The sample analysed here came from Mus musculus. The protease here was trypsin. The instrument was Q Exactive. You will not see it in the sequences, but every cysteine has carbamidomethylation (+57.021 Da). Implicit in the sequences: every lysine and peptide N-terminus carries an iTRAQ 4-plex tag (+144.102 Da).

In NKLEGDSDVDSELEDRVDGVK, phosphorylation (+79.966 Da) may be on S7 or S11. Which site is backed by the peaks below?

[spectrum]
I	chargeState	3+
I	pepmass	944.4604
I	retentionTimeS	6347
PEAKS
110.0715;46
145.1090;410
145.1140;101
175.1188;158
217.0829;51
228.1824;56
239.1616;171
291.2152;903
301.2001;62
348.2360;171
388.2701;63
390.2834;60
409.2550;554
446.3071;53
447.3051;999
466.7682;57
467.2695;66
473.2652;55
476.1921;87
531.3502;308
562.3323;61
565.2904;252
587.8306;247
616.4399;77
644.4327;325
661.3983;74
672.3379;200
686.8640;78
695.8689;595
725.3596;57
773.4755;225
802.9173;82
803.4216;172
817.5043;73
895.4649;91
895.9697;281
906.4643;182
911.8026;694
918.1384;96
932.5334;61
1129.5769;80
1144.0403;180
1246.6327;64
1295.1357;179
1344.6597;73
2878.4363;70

ion(s): y11++ at 695.8689 and y13++ at 802.9173 | fits: S7 | does not fit: S11. The modification is assigned to S7: NKLEGDS(ph)DVDSELEDRVDGVK.

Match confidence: 99%
Ions assigned: y1+ +K (291.2152); y2+ +V (390.2834); y3+ +G (447.3051); y4+ +D (562.3323); y5+ +V (661.3983); y6+ +R (817.5043); y6++ (409.2550); y7+ +D (932.5334); y7++ (466.7682); y9++ +LE (587.8306); y11++ +SE (695.8689); y13++ +VD (802.9173); b2+ +NK (531.3502); b3+ +L (644.4327); b4+ +E (773.4755); b6++ +GD (473.2652); y11-H2O++ (686.8640); b8-H3PO4+ (1129.5769); b8-H3PO4++ (565.2904); b10-H3PO4++ (672.3379); a3+ (616.4399); parent-H3PO4+++ (911.8026); internal SE (217.0829); cleaved tag (145.1090); y7++ iso1 (467.2695)